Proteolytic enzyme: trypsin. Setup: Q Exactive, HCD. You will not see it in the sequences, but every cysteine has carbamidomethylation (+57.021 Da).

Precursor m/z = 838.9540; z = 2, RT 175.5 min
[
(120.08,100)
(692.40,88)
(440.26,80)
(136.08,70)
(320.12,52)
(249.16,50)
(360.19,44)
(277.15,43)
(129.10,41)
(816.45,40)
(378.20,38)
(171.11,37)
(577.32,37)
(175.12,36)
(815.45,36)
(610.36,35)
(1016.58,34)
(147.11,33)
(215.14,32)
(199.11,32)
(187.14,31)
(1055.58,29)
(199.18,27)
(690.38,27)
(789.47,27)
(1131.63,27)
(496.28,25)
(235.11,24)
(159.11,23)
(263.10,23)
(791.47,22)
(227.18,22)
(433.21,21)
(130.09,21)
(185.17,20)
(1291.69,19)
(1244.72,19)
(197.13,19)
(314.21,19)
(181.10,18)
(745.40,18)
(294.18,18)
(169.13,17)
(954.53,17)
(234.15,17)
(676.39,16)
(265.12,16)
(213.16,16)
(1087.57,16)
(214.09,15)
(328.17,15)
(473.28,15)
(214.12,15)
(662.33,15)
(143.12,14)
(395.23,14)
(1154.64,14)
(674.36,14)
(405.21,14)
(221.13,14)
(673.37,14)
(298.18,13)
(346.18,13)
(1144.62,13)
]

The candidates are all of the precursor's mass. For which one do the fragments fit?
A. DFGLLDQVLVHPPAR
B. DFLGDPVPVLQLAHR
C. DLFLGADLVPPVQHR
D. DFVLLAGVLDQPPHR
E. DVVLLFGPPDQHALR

DFGLLDQVLVHPPAR, choice A. Number of matched b and y ions: 10 for A, 4 for B, 3 for C, 3 for D and 1 for E.

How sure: good
Annotated peaks: 120.08 [immonium F]; 175.12 [y1+]; 235.11 [a2+]; 263.10 [b2+]; 320.12 [b3+]; 405.21 [a4+]; 433.21 [b4+]; 440.26 [y4+]; 577.32 [y5+]; 676.39 [y6+]; 789.47 [y7+]; 1131.63 [y10+]; 1244.72 [y11+]